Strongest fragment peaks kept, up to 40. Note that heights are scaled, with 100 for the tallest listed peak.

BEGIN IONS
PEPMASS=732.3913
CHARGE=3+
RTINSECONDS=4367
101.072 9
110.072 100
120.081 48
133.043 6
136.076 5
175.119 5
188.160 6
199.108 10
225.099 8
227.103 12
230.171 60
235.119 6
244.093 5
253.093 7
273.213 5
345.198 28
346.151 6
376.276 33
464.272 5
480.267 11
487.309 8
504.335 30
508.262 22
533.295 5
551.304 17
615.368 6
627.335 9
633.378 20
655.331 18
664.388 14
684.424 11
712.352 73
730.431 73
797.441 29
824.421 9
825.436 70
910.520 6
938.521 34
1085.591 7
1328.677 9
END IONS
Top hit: [TMT6plex]-DYFGLLFQDHPEQK[TMT6plex] [confident, 99%]
Elemental formula: C97[13C]8H153N21[15N]2O28
Share of listed intensity explained: 89%
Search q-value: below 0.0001
Source protein: Band 4.1-like protein 2 (Epb41l2, O70318)
Location: 250-263
Assignments:
- 376.276: y1
- 504.335: y2
- 633.378: y3
- 730.431: y4
- 345.198: b1
- 508.262: b2
- 655.331: b3
- 712.352: b4
- 825.436: b5
- 938.521: b6
- 1085.591: b7
- 1328.677: b9
- 487.309: y2-17
- 615.368: y3-18
- 480.267: a2
- 627.335: a3
- 797.441: a5
- 910.520: a6
- 199.108: internal PE-28
- 225.099: internal DH-28
- 227.103: internal PE
- 235.119: internal HP
- 244.093: internal QD
- 253.093: internal DH
- 101.072: Q immonium
- 110.072: H immonium
- 120.081: F immonium
- 136.076: Y immonium
- 230.171: cleaved tag

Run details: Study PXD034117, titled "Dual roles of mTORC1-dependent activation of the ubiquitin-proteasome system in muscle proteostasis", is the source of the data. The sample was prepared from Mus musculus. Proteomics of mouse muscle with chronic mTORC1 stimulation through muscle-specific Tsc1 deletion, with or without PKB/Akt stimulation, compared with controls. The study tests how mTORC1 drives ubiquitin-proteasome system stimulation and muscle atrophy. The digesting enzyme was trypsin. MS/MS acquired on Q Exactive HF.